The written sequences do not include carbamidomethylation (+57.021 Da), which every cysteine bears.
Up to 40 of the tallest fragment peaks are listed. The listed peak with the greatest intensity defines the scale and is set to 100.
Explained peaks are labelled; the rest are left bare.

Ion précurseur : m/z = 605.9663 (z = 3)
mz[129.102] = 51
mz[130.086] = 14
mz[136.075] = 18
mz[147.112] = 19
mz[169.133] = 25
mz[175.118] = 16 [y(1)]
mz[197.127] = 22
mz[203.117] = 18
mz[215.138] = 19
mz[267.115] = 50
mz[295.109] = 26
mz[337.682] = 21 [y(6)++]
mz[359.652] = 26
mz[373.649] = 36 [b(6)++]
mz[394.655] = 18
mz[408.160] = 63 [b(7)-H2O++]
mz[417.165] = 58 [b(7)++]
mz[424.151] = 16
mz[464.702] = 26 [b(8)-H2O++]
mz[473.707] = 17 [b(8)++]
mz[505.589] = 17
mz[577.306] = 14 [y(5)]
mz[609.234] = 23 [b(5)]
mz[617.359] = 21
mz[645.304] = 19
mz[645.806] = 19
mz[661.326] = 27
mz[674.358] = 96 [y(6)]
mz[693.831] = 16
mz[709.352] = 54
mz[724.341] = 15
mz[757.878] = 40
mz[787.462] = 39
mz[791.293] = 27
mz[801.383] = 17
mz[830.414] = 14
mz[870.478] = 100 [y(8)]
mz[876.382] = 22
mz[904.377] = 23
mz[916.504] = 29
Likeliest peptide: HDNQNHSLPVPSAFPR
ID confidence: probable, 90%
Competing matches: n/a
Formula: C79H118N26O24
Mass error: -2.3 ppm
Share of listed intensity explained: 40%
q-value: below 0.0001
Organism: Sparus aurata

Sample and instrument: Origin (species): Sparus aurata. Conditions of this sample: material: skin mucus; treatment: hypoxia. Digestion: trypsin. Data were collected on Q Exactive.